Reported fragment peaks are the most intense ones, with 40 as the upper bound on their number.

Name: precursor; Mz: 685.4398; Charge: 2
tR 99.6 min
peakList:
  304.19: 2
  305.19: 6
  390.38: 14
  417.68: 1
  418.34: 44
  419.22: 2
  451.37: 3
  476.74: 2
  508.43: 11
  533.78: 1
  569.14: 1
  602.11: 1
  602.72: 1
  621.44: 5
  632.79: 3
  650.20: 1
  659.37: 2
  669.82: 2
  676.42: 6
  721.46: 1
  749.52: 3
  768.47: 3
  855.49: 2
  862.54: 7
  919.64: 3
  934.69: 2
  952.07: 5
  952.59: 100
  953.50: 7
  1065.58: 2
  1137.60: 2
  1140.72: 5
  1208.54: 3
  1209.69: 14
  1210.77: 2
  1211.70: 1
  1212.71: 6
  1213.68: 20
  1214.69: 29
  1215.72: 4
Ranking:
1) (+304.21)-LPSFLGK(+304.21): firm
Modified residues: a TMTpro tag on the N-terminus and a TMTpro tag on K7
Species: Mus musculus
Observed mass: 1368.865 Da
Termini: one end was not made by the enzyme
Residues whose order the peaks leave open: none
Assigned peaks: 451.37 (y1); 508.43 (y2); 621.44 (y3); 768.47 (y4); 855.49 (y5); 952.59 (y6); 418.34 (b1); 749.52 (b4); 862.54 (b5); 919.64 (b6); 390.38 (a1); 676.42 (p-18^2); 419.22 (b1+i); 953.50 (y6+i)

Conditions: The biological source of the sample is Mus musculus. For digestion, trypsin was used. Peptides were fragmented with CID and the spectra were recorded on Orbitrap Eclipse. Fragment m/z values are accurate only to about 0.5.